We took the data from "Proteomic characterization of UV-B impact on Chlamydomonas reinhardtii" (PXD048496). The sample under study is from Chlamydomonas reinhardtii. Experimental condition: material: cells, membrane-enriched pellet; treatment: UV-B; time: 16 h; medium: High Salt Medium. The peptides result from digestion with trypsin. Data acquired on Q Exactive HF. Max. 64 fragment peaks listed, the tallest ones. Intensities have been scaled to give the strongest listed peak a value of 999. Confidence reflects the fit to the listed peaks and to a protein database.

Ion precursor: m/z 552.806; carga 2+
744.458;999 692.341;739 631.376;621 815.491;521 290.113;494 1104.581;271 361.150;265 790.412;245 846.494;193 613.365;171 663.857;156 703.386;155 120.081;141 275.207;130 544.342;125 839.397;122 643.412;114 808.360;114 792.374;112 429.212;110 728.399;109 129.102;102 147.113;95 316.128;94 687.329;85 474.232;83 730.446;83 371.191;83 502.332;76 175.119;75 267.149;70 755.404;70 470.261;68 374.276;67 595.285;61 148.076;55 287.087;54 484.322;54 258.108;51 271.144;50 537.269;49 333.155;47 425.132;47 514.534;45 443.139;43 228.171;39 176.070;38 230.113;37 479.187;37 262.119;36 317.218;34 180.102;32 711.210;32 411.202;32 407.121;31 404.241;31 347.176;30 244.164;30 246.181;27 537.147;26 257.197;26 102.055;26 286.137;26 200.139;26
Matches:
- (fo)-FNALEQVKK: 90%
Modifications: formylation on the N-terminus
Backbone bonds with an ion: 8 of 8
From protein: Cytochrome b559 subunit alpha (psbE, P48268)
Protein positions: 70-78
Stretches of unproven order: none
Annotation: 102.055 Imm-E, 120.081 Imm-F, 129.102 y1-H2O, 147.113 y1, 148.076 a1, 176.070 b1, 228.171 internal VK, 230.113 internal EQ-CO, 257.197 y2-H2O, 258.108 internal EQ, 262.119 a2, 275.207 y2, 290.113 b2, 333.155 a3, 361.150 b3, 371.191 internal LEQ, 374.276 y3, 470.261 internal LEQV, 474.232 b4, 484.322 y4-H2O, 502.332 y4, 613.365 y5-H2O, 631.376 y5, 744.458 y6, 815.491 y7